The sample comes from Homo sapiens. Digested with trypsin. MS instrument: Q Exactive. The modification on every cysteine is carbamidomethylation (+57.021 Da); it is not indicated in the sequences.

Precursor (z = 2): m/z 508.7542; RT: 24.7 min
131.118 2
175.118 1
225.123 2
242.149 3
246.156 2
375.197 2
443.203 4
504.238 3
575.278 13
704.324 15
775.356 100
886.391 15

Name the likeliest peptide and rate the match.
LQAEAEEAR, probability 99%

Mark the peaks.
{"y1": 175.118, "b2-NH3": 225.123, "b2": 242.149, "y2": 246.156, "y3": 375.197, "y8-H2O++": 443.203, "y4": 504.238, "y5": 575.278, "y6": 704.324, "y7": 775.356, "y8-NH3": 886.391}